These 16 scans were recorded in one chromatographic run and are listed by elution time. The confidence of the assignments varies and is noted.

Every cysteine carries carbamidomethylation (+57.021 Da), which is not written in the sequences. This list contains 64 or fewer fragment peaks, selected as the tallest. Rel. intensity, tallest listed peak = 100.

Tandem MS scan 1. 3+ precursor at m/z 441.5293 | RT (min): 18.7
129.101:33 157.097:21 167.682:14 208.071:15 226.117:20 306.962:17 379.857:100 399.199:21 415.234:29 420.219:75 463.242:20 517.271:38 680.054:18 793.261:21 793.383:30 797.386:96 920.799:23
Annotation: b3^2+ +KPS at 157.097
Best match: KPSGDS(+79.97)QPSSPR
Confidence: 20%
Other contenders: KPSGDSQPS(+79.97)SPR, probability 15%; KPS(+79.97)GDSQPSSPR, probability 15%; KPSGDSQPSS(+79.97)PR, probability 5%; none of these, probability 45%
The fragments leave the site open.

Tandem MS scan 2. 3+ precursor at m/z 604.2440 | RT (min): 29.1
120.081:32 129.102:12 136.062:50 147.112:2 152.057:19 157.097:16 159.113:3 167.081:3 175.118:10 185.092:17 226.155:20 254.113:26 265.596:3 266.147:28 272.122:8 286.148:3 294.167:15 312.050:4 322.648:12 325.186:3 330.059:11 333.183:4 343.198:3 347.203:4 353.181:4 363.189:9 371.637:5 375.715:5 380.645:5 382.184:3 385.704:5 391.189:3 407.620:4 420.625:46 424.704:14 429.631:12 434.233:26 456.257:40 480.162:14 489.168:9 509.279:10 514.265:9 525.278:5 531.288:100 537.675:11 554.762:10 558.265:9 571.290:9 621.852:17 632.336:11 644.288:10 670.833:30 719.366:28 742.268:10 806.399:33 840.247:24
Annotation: y1 +R at 175.118; y3 +AT at 347.203; y4 +S at 434.233; y5 +P at 531.288; y5^2+ at 266.147; y6 +T at 632.336; y7 +S at 719.366; y8 +S at 806.399; b2 +RH at 294.167; b6^2+ at 429.631; y5-NH3 at 514.265; b3-H3PO4 at 363.189; b4-H3PO4^2+ at 265.596; b6-H2O at 840.247; b6-H3PO4^2+ at 380.645; b6-H2O^2+ at 420.625; b8-H2O^2+ at 537.675; internal-PS-CO at 157.097; internal-PS-H2O at 167.081; internal-PS at 185.092; immonium F at 120.081
Best match: RHS(+79.97)S(+79.97)ETFSSTPSATR
Confidence: 85%
Other contenders: RHS(+79.97)SET(+79.97)FSSTPSATR, probability 10%
The fragments leave the site open.
Calculated mass: 1809.7084 Da; Precursor error: +1.0 ppm; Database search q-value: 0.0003

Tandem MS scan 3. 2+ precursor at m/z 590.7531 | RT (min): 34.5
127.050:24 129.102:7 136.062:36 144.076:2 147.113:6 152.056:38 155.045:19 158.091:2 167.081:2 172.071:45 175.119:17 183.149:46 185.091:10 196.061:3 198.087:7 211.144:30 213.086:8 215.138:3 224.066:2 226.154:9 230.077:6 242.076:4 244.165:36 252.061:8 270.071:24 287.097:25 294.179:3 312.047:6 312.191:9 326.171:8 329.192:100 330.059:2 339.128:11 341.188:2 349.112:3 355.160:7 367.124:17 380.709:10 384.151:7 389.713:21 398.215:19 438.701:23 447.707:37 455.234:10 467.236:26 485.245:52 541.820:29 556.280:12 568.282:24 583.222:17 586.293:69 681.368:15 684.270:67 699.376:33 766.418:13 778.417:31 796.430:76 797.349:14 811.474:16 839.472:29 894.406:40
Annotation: y1 +R at 175.119; y3 +PG at 329.192; y5 +SS(+79.97) at 583.222; y6 +T at 684.270; y7 +L at 797.349; y8 +P at 894.406; y8^2+ at 447.707; b2 +GN at 172.071; b3 +D at 287.097; b4 +P at 384.151; y1-NH3 at 158.091; y4-H3PO4 at 398.215; y5-H3PO4 at 485.245; y6-H3PO4 at 586.293; y7-H3PO4 at 699.376; y8-H3PO4 at 796.430; y8-H2O^2+ at 438.701; b2-NH3 at 155.045; b3-NH3 at 270.071; b4-NH3 at 367.124; a2 at 144.076; internal-PL-CO at 183.149; internal-DP-CO at 185.091; internal-PL at 211.144; internal-DP at 213.086; internal-LT at 215.138; internal-ND at 230.077; internal-PLT-H2O at 294.179; internal-PLT at 312.191; internal-DPL at 326.171
Best match: GNDPLTSS(+79.97)PGR
Confidence: 98%
Calculated mass: 1179.4921 Da; Precursor error: -0.4 ppm

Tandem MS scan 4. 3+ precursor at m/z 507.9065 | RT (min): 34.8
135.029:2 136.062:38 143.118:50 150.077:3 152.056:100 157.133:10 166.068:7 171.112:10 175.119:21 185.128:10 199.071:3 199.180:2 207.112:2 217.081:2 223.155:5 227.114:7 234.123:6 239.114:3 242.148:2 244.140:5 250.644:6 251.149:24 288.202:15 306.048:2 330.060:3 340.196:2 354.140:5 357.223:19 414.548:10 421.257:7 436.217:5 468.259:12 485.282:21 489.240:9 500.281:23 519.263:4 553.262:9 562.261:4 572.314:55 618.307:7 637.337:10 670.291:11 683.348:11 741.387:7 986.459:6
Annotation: y1 +R at 175.119; y2 +L at 288.202; y5 +SQS(+79.97) at 670.291; b2 +GI at 171.112; b4 +LH at 421.257; b6 +TD at 637.337; y3-H3PO4 at 357.223; y4-H3PO4 at 485.282; y5-H3PO4 at 572.314; a2 at 143.118; internal-HTD at 354.140
Best match: GILHTDSQSQS(+79.97)LR
Confidence: 98%
Calculated mass: 1520.6984 Da; Precursor error: -0.5 ppm

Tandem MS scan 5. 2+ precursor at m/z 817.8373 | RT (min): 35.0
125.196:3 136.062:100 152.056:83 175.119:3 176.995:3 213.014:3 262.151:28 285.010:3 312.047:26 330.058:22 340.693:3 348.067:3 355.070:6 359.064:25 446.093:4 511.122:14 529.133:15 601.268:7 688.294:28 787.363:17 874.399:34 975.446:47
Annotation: y1 +R at 175.119; y2 +S at 262.151; y5 +SHD at 601.268; y6 +S at 688.294; y7 +V at 787.363; y8 +S at 874.399; y9 +T at 975.446; b2 +DY(+79.97) at 359.064; b3 +S at 446.093; b4-H2O at 529.133
Best match: DY(+79.97)STLTSVSSHDSR
Confidence: 98%
Calculated mass: 1633.6621 Da; Precursor error: -1.3 ppm; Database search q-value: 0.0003

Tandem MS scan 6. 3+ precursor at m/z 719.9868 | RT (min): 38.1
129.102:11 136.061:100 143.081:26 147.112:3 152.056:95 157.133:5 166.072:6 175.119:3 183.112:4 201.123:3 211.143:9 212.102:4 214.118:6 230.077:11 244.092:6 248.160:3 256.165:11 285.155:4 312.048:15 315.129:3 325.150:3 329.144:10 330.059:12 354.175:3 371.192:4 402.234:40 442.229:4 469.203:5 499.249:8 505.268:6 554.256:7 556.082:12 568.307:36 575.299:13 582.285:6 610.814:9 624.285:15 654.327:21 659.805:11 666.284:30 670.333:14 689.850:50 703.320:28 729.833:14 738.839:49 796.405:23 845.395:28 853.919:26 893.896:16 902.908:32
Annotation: y1 +K at 147.112; y2 +T at 248.160; y4 +PG at 402.234; y6 +PS(+79.97) at 666.284; y10^2+ at 554.256; b2 +AA at 143.081; b3 +L at 256.165; b4 +D at 371.192; y1-H2O at 129.102; y6-H3PO4 at 568.307; y10-H3PO4^2+ at 505.268; y12-H3PO4^2+ at 624.285; y13-H3PO4^2+ at 659.805; y14-H3PO4^2+ at 703.320; y15-H3PO4^2+ at 738.839; y18-H3PO4^2+ at 845.395; y19-H3PO4^2+ at 902.908; internal-GGV at 214.118; internal-DGG at 230.077; internal-GGVA at 285.155; internal-DGGV at 329.144; internal-PESK at 442.229
Best match: AALDGGVASAAS(+79.97)PESKPS(+79.97)PGTK
Confidence: 98%
Calculated mass: 2156.9392 Da; Precursor error: -0.3 ppm

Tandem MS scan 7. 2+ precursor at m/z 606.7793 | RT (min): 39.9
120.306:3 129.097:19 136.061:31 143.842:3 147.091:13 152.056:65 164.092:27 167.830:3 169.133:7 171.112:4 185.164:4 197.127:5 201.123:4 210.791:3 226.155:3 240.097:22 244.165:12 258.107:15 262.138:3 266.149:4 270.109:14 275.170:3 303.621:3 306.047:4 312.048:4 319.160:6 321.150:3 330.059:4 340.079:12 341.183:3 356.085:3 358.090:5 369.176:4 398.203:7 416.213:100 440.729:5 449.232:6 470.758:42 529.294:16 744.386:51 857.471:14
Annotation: y2 +DK at 262.138; y3 +G at 319.160; y4 +P at 416.213; y5 +L at 529.294; y7 +SQ at 744.386; y8 +L at 857.471; b3 +S(+79.97)ST at 356.085; y4-H2O at 398.203; y9-H2O^2+ at 470.758; b3-H3PO4 at 258.107; internal-LS at 201.123; internal-PGD at 270.109
Best match: S(+79.97)STLSQLPGDK
Confidence: 55%
Other contenders: SS(+79.97)TLSQLPGDK, probability 30%; SST(+79.97)LSQLPGDK, probability 15%
The fragments leave the site open.

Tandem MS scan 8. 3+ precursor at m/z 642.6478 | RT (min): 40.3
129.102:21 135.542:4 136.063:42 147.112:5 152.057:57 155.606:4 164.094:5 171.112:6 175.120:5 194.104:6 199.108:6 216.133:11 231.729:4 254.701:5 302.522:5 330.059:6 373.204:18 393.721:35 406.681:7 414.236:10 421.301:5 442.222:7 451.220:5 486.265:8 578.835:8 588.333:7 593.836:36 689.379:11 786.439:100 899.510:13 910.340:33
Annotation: y1 +K at 147.112; y3 +PE at 373.204; y5 +SK at 588.333; y6 +T at 689.379; y7 +P at 786.439; y7^2+ at 393.721; y8 +L at 899.510; y1-H2O at 129.102; b8-H2O at 910.340; internal-PT-CO at 171.112; internal-PT at 199.108; internal-SK at 216.133; internal-PTSK at 414.236
Best match: T(+79.97)PLSQSM(+15.99)SVLPTSKPEK
Confidence: 30%
Other contenders: TPLS(+79.97)QSM(+15.99)SVLPTSKPEK, probability 25%; TPLSQS(+79.97)M(+15.99)SVLPTSKPEK, probability 20%; TPLSQSM(+15.99)S(+79.97)VLPTSKPEK, probability 15%
The fragments leave the site open.

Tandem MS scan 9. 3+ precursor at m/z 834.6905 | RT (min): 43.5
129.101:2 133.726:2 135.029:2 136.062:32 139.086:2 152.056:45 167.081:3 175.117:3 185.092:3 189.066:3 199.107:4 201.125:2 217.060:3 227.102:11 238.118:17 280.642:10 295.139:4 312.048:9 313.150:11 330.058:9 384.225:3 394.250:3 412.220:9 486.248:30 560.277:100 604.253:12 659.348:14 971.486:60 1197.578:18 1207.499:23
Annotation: y1 +R at 175.117; y6 at 560.277; y6^2+ at 280.642; y7 +V at 659.348; y10 +PSQ at 971.486; y10^2+ at 486.248; y12 +PE at 1197.578; b2-H3PO4 at 167.081; b3-H3PO4 at 238.118; b11-H3PO4 at 1207.499; b11-H3PO4^2+ at 604.253; internal-PS at 185.092; internal-EP-CO at 199.107; internal-EP at 227.102; internal-PSQ-H2O at 295.139; internal-PSQ at 313.150; internal-PSQV at 412.220
Best match: S(+79.97)PADELSHCVEPEPSQVPGGSSR
Confidence: 75%
Other contenders: SPADELS(+79.97)HCVEPEPSQVPGGSSR, probability 15%
The fragments leave the site open.

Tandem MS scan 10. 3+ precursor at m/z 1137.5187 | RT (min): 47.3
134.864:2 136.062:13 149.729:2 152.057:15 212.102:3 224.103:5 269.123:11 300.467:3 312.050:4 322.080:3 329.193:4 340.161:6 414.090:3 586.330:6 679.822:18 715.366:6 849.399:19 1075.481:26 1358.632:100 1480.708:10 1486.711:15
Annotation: y3 +GPR at 329.193; y6 +GSL at 586.330; y7 +E at 715.366; y10 +CAE at 1075.481; y13 +PSV at 1358.632; y13^2+ at 679.822; y17^2+ at 849.399; internal-PN at 212.102; internal-PNG at 269.123; internal-PGS(+79.97) at 322.080; internal-APNG at 340.161
Best match: GAPGS(+79.97)PTQERPAGGLGEAPNGAPSVCAEEGSLGPR
Confidence: 50%
Other contenders: GAPGSPT(+79.97)QERPAGGLGEAPNGAPSVCAEEGSLGPR, probability 5%; none of these, probability 45%
The fragments leave the site open.

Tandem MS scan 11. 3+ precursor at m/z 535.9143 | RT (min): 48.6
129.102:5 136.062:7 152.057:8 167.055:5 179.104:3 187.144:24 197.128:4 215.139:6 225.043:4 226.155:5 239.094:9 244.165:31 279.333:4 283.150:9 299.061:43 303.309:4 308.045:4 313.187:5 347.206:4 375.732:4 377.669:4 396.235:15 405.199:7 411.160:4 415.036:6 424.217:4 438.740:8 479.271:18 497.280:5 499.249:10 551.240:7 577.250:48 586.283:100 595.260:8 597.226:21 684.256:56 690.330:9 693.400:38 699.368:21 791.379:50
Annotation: y2 +PK at 244.165; y3 +S(+79.97) at 411.160; y5 +GE at 597.226; y6 +S at 684.256; b5 at 595.260; b7^2+ +LT at 405.199; y1-H2O at 129.102; y2-H2O at 226.155; y3-H3PO4 at 313.187; y5-H3PO4 at 499.249; y6-H3PO4 at 586.283; y7-H3PO4 at 699.368; b3-H3PO4 at 283.150; b4-H3PO4 at 396.235; b4-NH3^2+ at 239.094; b5-H3PO4 at 497.280; b5-H2O at 577.250; b6-H2O at 690.330; b7-H2O at 791.379; internal-LT-CO at 187.144; internal-LT-H2O at 197.128; internal-LT at 215.139
Best match: RGS(+79.97)LTLTISGES(+79.97)PK
Confidence: 98%
Calculated mass: 1604.7212 Da; Precursor error: -0.1 ppm; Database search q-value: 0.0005

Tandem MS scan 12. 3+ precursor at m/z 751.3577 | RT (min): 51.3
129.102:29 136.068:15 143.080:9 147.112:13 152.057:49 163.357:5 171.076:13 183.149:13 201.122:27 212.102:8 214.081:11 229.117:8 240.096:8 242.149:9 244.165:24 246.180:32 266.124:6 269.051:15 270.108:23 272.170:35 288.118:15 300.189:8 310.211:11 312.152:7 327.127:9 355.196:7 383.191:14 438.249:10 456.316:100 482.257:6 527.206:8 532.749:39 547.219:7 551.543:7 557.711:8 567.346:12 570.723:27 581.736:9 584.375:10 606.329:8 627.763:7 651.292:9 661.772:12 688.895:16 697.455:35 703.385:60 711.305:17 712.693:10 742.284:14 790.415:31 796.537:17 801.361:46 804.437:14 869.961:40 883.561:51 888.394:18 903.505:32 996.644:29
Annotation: y1 +K at 147.112; y2 +V at 246.180; y4 +PI at 456.316; y5 +Q at 584.375; y6 +I at 697.455; y7 +V at 796.537; y8 +S at 883.561; y9 +L at 996.644; y12^2+ +HQD at 688.895; y15^2+ +SGS at 804.437; y16^2+ +M at 869.961; b2 +S(+79.97)T at 269.051; y1-H2O at 129.102; y5-NH3 at 567.346; b2-H3PO4 at 171.076; b6-H3PO4 at 547.219; internal-LSV at 300.189; internal-PIV at 310.211
Best match: S(+79.97)TSSAMSGSHQDLSVIQPIVK
Confidence: 50%
Other contenders: ST(+79.97)SSAMSGSHQDLSVIQPIVK, probability 40%
The fragments leave the site open.

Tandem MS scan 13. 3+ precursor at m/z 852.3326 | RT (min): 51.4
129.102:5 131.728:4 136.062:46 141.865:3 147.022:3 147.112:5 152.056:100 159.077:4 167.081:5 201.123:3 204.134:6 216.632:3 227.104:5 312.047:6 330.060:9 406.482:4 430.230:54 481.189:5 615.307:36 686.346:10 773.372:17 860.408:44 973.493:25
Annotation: y1 +K at 147.112; y2 +G at 204.134; y4 +PE at 430.230; y7 +GGA at 615.307; y8 +A at 686.346; y9 +S at 773.372; y10 +S at 860.408; y11 +L at 973.493; b2 +TG at 159.077; y1-H2O at 129.102; internal-LS at 201.123; internal-PE at 227.104
Best match: TGS(+79.97)PSSSASACS(+79.97)PGGMLSSAGGAPEGK
Confidence: 30%
Other contenders: TGSPS(+79.97)SSASACS(+79.97)PGGMLSSAGGAPEGK, probability 5%; TGSPSS(+79.97)SASACS(+79.97)PGGMLSSAGGAPEGK, probability 5%; TGSPSSS(+79.97)ASACS(+79.97)PGGMLSSAGGAPEGK, probability 5%; none of these, probability 55%
The fragments leave the site open.

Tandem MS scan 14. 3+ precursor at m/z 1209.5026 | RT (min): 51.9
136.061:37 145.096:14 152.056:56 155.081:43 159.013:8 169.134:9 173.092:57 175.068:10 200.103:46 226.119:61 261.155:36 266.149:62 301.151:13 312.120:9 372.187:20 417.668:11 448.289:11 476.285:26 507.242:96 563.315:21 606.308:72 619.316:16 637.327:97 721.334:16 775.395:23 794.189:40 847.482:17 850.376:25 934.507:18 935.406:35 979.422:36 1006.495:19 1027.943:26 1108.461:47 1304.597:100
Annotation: y5 at 507.242; y6 +V at 606.308; y7 +D at 721.334; y8 +E at 850.376; y9 +E at 979.422; y10 +E at 1108.461; y12 +PV at 1304.597; b2 +AT at 173.092; b4 +AQ at 372.187; b7 +PPA at 637.327; b10 +PLS at 934.507; b2-H2O at 155.081; b3-H2O at 226.119; b7-H2O at 619.316; a2 at 145.096; internal-AQ at 200.103; internal-PPA at 266.149; internal-TAQ at 301.151; internal-PPAPL at 476.285; internal-PPAPLS at 563.315
Best match: ATAQPPAPLSPDSGS(+79.97)PS(+79.97)PDSGSASPVEEEDVGSSEK
Confidence: 15%
Other contenders: ATAQPPAPLSPDSGSPS(+79.97)PDSGSAS(+79.97)PVEEEDVGSSEK, probability 15%; ATAQPPAPLSPDSGS(+79.97)PSPDSGSAS(+79.97)PVEEEDVGSSEK, probability 15%; none of these, probability 55%
The fragments leave the site open.

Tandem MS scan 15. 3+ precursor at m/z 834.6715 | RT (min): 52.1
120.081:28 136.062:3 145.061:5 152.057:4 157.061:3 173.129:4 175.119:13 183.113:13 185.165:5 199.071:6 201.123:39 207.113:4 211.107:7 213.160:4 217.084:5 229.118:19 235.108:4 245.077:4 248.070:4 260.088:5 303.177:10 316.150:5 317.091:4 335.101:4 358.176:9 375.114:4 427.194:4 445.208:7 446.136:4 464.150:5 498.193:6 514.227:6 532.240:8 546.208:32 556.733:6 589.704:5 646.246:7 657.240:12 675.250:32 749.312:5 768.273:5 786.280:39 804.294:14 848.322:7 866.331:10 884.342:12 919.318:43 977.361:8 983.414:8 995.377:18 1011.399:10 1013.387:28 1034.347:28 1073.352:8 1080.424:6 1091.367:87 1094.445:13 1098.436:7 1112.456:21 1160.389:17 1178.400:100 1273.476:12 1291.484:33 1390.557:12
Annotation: y1 +R at 175.119; y2 +Q at 303.177; y3 +Y(+79.97) at 546.208; y4 +E at 675.250; y5 +E at 804.294; y6 +D at 919.318; y7 +D at 1034.347; y8 +G at 1091.367; y9 +S at 1178.400; y9^2+ at 589.704; y10 +L at 1291.484; y10^2+ at 646.246; y11 +V at 1390.557; b2 +EV at 229.118; b8 at 884.342; b9 +E at 1013.387; b10 +V at 1112.456; y4-H2O at 657.240; y5-H2O at 786.280; y8-H2O at 1073.352; y9-H2O at 1160.389; y10-H2O at 1273.476; y17-H2O^2+ at 1011.399; b2-H2O at 211.107; b3-H2O at 358.176; b4-H2O at 445.208; b5-H2O at 532.240; b8-H2O at 866.331; b9-H2O at 995.377; b10-H2O at 1094.445; a2 at 201.123; internal-SG at 145.061; internal-VL-CO at 185.165; internal-SE-H2O at 199.071; internal-FS-CO at 207.113; internal-VL at 213.160; internal-SE at 217.084; internal-FS at 235.108; internal-DE at 245.077; internal-SC at 248.070; internal-SGD at 260.088; internal-SEV at 316.150; internal-SSC-H2O at 317.091; internal-SSC at 335.101; internal-SGDD at 375.114; immonium F at 120.081
Best match: EVFSSCSSEVVLSGDDEEY(+79.97)QR
Confidence: 99%
Calculated mass: 2500.9941 Da; Precursor error: -0.6 ppm; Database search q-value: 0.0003

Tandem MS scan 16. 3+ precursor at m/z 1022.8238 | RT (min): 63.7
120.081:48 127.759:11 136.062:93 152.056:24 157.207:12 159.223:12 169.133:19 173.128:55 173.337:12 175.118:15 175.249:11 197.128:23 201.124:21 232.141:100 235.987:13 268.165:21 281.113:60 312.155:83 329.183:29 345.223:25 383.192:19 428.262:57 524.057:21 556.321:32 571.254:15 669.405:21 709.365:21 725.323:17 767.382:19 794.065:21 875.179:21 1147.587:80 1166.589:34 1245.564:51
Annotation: y1 +R at 175.118; y2 +G at 232.141; y3 +L at 345.223; y6 +IQT(+79.97) at 767.382; y10 at 1245.564; b2 +TV at 201.124; b3 +Q at 329.183; b12 at 1166.589; y4-H3PO4 at 428.262; y5-H3PO4 at 556.321; y6-H3PO4 at 669.405; y9-NH3^2+ at 571.254; y10-H3PO4 at 1147.587; b3-NH3 at 312.155; b7-H2O at 709.365; a2 at 173.128; internal-PV-CO at 169.133; internal-PV at 197.128; internal-PVA at 268.165; internal-PDGL at 383.192
Best match: TVQPVAMGPDGLPVDASSVSNNYIQT(+79.97)LGR
Confidence: 90%
Calculated mass: 3065.4529 Da; Precursor error: -1.1 ppm; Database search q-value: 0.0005

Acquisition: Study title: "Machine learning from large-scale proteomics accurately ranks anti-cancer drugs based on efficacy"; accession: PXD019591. The sample was obtained from Homo sapiens. Sample details: material: cancer cell line. Digestion of the proteins employed trypsin. Instrument of acquisition: Q Exactive Plus.